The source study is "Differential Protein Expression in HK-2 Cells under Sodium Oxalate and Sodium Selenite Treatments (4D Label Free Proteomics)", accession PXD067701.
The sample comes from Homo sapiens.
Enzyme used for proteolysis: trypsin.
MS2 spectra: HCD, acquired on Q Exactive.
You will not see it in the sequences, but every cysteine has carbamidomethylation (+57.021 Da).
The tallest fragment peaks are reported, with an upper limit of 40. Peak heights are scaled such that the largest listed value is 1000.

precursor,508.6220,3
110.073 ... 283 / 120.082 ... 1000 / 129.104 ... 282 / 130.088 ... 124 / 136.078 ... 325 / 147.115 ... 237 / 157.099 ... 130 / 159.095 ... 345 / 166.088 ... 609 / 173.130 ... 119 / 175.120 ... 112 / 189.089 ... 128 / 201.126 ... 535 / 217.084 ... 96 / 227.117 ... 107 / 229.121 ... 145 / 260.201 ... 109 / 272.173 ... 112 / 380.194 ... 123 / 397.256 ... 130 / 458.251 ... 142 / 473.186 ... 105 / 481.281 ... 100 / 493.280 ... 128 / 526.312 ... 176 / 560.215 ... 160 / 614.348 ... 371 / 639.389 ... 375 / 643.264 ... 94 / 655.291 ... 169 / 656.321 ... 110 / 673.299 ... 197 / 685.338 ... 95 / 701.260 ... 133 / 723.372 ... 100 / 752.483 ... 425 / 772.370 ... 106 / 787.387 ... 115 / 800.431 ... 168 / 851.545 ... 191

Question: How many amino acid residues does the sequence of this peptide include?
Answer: 13 residues.

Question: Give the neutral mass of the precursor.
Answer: (m/z − 1.00728) × 3 = 1522.844 Da.

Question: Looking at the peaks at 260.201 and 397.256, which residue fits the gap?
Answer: Observed 137.055, residue mass 137.059, matched to histidine (H).

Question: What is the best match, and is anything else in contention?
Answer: SPQCSIVLLEHLK [confident, 99%]

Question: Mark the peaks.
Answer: y6 (752.483), y5 (639.389), immonium H (110.073), y1-H2O (129.104), y1 (147.115), b6 (673.299), y7 (851.545), y4 (526.312), b6-H2O (655.291), b5 (560.215), a2 (157.099), y3 (397.256), int. LLEH (493.280), y1-NH3 (130.088), y2 (260.201), b7 (772.370), b4 (473.186), int. PQCSIV (685.338)

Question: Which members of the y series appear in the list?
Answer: y1, y2, y3, y4, y5, y6 and y7.

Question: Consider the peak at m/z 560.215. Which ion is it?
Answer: You are looking at b5 at m/z 560.215, which corresponds to the first 5 residues (SPQCS), charge 1+.

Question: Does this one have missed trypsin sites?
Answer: Missed cleavages: none.

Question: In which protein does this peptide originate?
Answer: Polynucleotide 5'-hydroxyl-kinase NOL9 (NOL9, Q5SY16), residues 216 to 228.